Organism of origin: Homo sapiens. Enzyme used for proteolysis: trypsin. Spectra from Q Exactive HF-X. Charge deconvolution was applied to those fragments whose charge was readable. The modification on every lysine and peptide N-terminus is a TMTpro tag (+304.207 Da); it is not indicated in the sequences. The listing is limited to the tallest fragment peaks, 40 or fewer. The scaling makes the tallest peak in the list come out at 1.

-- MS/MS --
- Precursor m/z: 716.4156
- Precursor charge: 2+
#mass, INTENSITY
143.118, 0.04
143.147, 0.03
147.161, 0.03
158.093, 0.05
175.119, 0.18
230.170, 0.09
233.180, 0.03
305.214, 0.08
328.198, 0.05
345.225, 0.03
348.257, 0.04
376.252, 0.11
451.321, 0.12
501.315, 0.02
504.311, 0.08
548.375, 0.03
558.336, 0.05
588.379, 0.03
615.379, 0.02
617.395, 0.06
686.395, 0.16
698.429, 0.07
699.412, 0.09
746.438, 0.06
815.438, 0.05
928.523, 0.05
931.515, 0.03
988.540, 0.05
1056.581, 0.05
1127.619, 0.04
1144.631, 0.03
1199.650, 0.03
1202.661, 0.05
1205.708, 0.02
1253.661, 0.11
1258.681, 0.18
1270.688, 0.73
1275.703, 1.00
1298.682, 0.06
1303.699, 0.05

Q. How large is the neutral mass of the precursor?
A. In daltons, 1430.817, from (m/z − 1.00728) × 2.

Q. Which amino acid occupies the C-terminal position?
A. Arginine, i.e. R.

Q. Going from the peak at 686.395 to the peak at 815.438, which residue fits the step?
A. Difference 129.043, in line with glutamate (E) (residue mass 129.043).

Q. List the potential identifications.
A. AQLEQGGVGIR 99%

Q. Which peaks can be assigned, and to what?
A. 175.119 y(1); 345.225 y(3); 501.315 y(5); 558.336 y(6); 686.395 y(7); 815.438 y(8); 928.523 y(9); 1056.581 y(10); 376.252 b(1); 504.311 b(2); 617.395 b(3); 746.438 b(4); 931.515 b(6); 988.540 b(7); 1144.631 b(9); 158.093 y(1)-NH3; 328.198 y(3)-NH3; 348.257 a(1); 305.214 tag ion

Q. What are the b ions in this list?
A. b1, b2, b3, b4, b6, b7 and b9.

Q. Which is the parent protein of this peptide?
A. Coiled-coil and C2 domain-containing protein 1A (CC2D1A, Q6P1N0), residues 892 to 902.

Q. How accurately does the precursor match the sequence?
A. Referenced to the computed m/z of 716.4156, the error is 0.0 ppm.